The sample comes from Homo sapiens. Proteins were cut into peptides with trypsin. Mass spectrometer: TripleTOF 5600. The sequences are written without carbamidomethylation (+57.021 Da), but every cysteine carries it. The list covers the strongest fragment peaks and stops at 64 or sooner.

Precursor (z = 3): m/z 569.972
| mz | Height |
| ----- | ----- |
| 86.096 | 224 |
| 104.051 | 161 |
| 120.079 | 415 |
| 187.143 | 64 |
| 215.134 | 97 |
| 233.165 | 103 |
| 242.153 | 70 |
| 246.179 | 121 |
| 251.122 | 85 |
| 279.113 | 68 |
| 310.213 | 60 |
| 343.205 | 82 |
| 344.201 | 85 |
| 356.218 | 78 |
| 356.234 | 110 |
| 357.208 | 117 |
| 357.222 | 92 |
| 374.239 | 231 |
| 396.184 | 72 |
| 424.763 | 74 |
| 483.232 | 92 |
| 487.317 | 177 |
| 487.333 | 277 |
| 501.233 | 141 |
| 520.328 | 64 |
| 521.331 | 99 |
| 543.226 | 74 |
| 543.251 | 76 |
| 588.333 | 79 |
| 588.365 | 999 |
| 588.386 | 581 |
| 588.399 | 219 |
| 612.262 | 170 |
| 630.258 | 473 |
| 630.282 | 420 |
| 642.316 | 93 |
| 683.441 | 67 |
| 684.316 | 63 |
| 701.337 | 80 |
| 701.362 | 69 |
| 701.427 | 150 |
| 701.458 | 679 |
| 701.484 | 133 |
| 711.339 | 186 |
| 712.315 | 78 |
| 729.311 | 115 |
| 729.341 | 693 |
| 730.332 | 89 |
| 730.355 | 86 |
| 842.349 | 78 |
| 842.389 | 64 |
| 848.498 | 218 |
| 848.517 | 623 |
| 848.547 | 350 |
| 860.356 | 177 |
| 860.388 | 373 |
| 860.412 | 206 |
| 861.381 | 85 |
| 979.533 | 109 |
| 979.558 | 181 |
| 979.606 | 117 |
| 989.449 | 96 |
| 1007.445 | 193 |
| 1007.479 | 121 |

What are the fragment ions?
m/z 86.096: imm L/I
m/z 104.051: imm M
m/z 120.079: imm F
m/z 246.179: y2
m/z 251.122: internal-MF-CO
m/z 279.113: internal-MF
m/z 357.208: y3-NH3
m/z 374.239: y3
m/z 424.763: y7^2+
m/z 487.317: y4
m/z 501.233: b5
m/z 588.365: y5
m/z 612.262: b6-H2O
m/z 630.282: b6
m/z 683.441: y6-H2O
m/z 701.337: a7
m/z 701.458: y6
m/z 711.339: b7-H2O
m/z 712.315: b7-NH3
m/z 729.341: b7
m/z 848.517: y7
m/z 860.388: b8
m/z 979.558: y8
m/z 989.449: b9-H2O
m/z 1007.445: b9

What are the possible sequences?
SPTSQEVMFLTIQVK
Estimated confidence: almost certain, 99%

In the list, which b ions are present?
b5, b6, b7, b8 and b9.

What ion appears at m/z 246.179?
Peak at m/z 246.179, assigned y2: the last 2 residues (VK), charge 1+.

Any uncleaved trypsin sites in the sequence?
Zero missed sites.

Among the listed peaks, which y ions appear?
y2, y3, y4, y5, y6, y7 and y8.